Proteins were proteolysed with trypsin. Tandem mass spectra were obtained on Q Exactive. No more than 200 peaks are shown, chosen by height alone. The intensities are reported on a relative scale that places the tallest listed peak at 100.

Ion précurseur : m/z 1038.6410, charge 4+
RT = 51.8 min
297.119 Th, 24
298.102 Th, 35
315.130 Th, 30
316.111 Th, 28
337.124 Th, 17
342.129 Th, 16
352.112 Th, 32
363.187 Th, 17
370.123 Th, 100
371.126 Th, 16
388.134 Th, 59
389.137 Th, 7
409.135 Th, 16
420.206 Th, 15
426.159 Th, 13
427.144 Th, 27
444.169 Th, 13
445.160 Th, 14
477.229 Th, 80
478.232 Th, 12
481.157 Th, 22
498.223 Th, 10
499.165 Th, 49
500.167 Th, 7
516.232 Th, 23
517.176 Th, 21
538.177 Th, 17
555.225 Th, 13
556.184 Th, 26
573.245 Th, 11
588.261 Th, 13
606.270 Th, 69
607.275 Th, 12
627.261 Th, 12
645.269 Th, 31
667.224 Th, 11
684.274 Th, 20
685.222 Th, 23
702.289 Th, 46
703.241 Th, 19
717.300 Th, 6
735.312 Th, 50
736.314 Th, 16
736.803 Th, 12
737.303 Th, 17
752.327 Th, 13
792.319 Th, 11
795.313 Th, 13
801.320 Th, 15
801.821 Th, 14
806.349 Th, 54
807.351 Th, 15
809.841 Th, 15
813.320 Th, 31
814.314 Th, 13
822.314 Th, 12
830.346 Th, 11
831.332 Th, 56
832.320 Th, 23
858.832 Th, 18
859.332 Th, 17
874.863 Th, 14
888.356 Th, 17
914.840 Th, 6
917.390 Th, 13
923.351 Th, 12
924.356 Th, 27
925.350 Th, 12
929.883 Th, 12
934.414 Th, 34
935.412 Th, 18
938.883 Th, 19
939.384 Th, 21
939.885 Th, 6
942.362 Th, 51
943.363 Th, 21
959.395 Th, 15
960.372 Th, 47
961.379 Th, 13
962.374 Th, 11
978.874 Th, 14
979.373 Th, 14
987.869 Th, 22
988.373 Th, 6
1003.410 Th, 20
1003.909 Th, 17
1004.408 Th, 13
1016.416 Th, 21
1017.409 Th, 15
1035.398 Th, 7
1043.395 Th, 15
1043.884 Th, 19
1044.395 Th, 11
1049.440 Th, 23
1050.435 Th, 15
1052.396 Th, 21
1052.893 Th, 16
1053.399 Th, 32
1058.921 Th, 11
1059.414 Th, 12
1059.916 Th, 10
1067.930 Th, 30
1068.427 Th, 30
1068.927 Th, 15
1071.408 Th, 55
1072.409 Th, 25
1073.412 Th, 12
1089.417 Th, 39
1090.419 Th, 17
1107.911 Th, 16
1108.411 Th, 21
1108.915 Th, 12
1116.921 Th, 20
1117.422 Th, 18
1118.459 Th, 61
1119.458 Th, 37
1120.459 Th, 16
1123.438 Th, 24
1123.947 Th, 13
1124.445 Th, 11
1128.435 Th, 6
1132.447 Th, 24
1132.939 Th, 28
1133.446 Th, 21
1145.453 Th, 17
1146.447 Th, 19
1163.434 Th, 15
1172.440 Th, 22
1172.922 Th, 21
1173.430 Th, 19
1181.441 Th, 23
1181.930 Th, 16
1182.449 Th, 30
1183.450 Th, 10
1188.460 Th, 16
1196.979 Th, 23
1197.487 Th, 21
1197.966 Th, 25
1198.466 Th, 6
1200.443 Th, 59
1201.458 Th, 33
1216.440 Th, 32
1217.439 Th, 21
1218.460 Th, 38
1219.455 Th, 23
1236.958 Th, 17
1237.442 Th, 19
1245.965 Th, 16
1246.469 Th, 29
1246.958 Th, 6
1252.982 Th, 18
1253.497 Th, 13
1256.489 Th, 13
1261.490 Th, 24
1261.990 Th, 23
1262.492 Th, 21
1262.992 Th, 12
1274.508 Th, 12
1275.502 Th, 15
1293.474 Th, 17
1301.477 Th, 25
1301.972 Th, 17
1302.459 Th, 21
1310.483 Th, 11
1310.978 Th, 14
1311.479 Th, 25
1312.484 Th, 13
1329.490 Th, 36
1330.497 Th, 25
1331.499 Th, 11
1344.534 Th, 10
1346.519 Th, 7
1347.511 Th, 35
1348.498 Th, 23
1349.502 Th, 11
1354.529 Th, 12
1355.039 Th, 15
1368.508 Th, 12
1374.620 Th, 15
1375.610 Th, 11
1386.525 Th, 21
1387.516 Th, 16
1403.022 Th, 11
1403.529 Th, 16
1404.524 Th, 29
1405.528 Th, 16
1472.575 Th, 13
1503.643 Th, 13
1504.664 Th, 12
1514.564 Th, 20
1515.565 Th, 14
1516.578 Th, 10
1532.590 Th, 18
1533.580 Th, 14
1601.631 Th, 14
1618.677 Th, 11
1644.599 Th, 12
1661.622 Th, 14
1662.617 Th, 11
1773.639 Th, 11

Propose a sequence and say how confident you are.
EEEEGEKEEEEGQEEEEEEEDEGAKS[Phospho]DQAEEGGSEK
Match probability: 99%

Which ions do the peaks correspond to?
{"370.12": "b3-H2O", "477.23": "y5", "606.27": "y6", "1118.46": "y11-H3PO4", "1200.44": "b10-H2O", "388.13": "b3", "831.33": "b7", "1071.41": "b9-H2O", "806.35": "y8", "942.36": "b8-H2O", "735.31": "y7", "499.17": "b4-H2O", "960.37": "b8", "1089.42": "b9", "1218.46": "b10", "1119.46": "y11-H3PO4 iso1", "1329.49": "b11-H2O", "298.10": "internal-EEG-H2O", "1347.51": "b11", "934.41": "y9", "1053.40": "y19++ iso2", "1216.44": "y11", "813.32": "b7-H2O", "1067.93": "y20-H3PO4++", "315.13": "internal-EGQ", "1068.43": "y20-H3PO4++ iso1", "1404.52": "b12", "1246.47": "y22++ iso1", "316.11": "internal-EEG", "1132.94": "y21-H3PO4++ iso1", "556.18": "b5-H2O", "1301.48": "y23-H2O++", "1330.50": "b11-H2O iso1", "1311.48": "y23++ iso2", "1072.41": "b9-H2O iso1", "297.12": "internal-EGQ-H2O", "1132.45": "y21-H3PO4++", "1261.49": "y23-H3PO4++", "1219.46": "b10 iso1", "1181.44": "y21++", "1261.99": "y23-H3PO4++ iso1", "516.23": "internal-EKEE", "1049.44": "y10", "1196.98": "y22-H3PO4++", "685.22": "b6-H2O", "987.87": "y18++", "1172.44": "y21-H2O++", "517.18": "b4", "1197.49": "y22-H3PO4++ iso1", "1052.40": "y19++", "1133.45": "y21-H3PO4++ iso2", "943.36": "b8-H2O iso1", "1108.41": "y20-H2O++ iso1", "1386.53": "b12-H2O", "939.38": "y18-H3PO4++ iso1", "1262.49": "y23-H3PO4++ iso2", "1172.92": "y21-NH3++", "1217.44": "y11 iso1", "1003.41": "y19-H3PO4++", "1116.92": "y20++", "1514.56": "b13-H2O", "938.88": "y18-H3PO4++", "1237.44": "y22-NH3++", "703.24": "b6", "1173.43": "y21-NH3++ iso1", "1532.59": "b13", "935.41": "y9 iso1", "1117.42": "y20++ iso1", "858.83": "y16++", "1090.42": "b9 iso1", "1301.97": "y23-H2O++ iso1", "1003.91": "y19-H3PO4++ iso1", "859.33": "y16++ iso1", "1236.96": "y22-H2O++", "363.19": "y3", "737.30": "y14++ iso1", "736.31": "y7 iso1", "371.13": "b3-H2O iso1", "1107.91": "y20-H2O++", "1052.89": "y19++ iso1", "1245.97": "y22++", "1120.46": "y11-H3PO4 iso2", "1405.53": "b12 iso1", "1403.53": "y25++ iso1", "1068.93": "y20-H3PO4++ iso2", "1374.62": "y14-H3PO4", "420.21": "y4", "1043.40": "y19-H2O++", "809.84": "y16-H3PO4++", "801.32": "y15++", "807.35": "y8 iso1", "1050.44": "y10 iso1", "801.82": "y15++ iso1", "1533.58": "b13 iso1", "979.37": "y18-H2O++ iso1", "1515.57": "b13-H2O iso1", "1310.98": "y23++ iso1", "1601.63": "y15", "978.87": "y18-H2O++", "1661.62": "b14", "1472.58": "y14", "444.17": "internal-EEGQ", "752.33": "y15-H3PO4++", "1503.64": "y15-H3PO4", "1004.41": "y19-H3PO4++ iso2", "917.39": "y9-NH3", "961.38": "b8 iso1", "588.26": "y6-H2O", "736.80": "y14++", "607.28": "y6 iso1", "1262.99": "y23-H3PO4++ iso3", "1073.41": "b9-H2O iso2", "478.23": "y5 iso1", "923.35": "y17++", "822.31": "b14-H2O++", "1108.92": "y20-H2O++ iso2", "1644.60": "b14-NH3", "1331.50": "b11-H2O iso2", "1773.64": "b30++", "1310.48": "y23++", "792.32": "y15-H2O++", "1662.62": "b14 iso1", "962.37": "b8 iso2", "1403.02": "y25++", "1618.68": "y16-H3PO4", "1516.58": "b13-H2O iso2", "1344.53": "y12", "500.17": "b4-H2O iso1", "389.14": "b3 iso1", "939.89": "y18-H3PO4++ iso2", "914.84": "y17-NH3++", "988.37": "y18++ iso1", "717.30": "y7-H2O"}

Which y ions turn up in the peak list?
y3, y4, y5, y6, y7, y8, y9, y10, y11, y12, y14, y15, y16, y17, y18, y19, y20, y21, y22, y23 and y25.

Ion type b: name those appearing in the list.
b3, b4, b6, b7, b8, b9, b10, b11, b12, b13, b14 and b30.

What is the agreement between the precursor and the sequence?
The m/z calculates to 1038.6398, so the error is +1.1 ppm.

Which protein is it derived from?
Neurofilament medium polypeptide (NEFM, F6XT64, Macaca mulatta), residues 523 to 558 (shared; other genes: 1).